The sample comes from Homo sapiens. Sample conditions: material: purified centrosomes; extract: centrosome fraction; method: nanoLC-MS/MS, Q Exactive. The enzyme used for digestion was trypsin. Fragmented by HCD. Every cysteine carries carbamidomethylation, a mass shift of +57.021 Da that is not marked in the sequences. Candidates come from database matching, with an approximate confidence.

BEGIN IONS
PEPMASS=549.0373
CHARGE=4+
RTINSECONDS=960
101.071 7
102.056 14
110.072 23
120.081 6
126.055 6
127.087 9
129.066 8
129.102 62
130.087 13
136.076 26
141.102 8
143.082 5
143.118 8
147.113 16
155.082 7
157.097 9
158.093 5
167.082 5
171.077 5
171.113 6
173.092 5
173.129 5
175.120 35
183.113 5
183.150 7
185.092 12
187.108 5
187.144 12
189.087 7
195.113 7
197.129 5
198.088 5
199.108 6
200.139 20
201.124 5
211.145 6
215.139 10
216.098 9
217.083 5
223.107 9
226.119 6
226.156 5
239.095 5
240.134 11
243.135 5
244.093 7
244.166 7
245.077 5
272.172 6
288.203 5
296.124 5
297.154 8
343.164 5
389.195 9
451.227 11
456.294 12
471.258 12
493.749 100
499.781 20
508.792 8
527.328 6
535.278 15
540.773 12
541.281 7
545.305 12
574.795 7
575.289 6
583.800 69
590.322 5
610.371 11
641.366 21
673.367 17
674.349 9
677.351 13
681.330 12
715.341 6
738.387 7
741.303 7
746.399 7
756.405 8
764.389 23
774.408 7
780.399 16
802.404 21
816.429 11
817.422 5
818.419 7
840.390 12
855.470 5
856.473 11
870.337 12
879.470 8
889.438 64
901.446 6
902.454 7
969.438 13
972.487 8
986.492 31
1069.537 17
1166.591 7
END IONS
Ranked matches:
#1 KQDVLGPSTTPPAHSSSNTIR - 99%
Mass error: +0.7 ppm | Measured neutral mass: 2192.120 Da | Order not fixed by the main ion series: K1-V4, L5-G6, P7-T10, S17-T19
Matched peaks: 101.071 (immonium Q), 110.072 (immonium H), 120.081 (b2-H2O++), 158.093 (y1-NH3+), 175.120 (y1+), 240.134 (b2-NH3+), 288.203 (y2+), 343.164 (internal-QDV), 451.227 (y8++), 471.258 (b4+), 535.278 (y10++), 574.795 (y11-H2O++), 575.289 (y11-NH3++), 583.800 (y11++), 590.322 (y5+), 641.366 (b6+), 677.351 (y6+), 764.389 (y7+), 802.404 (b16++), 901.446 (y8+), 902.454 (y8+ 13C), 972.487 (y9+), 1069.537 (y10+), 1166.591 (y11+)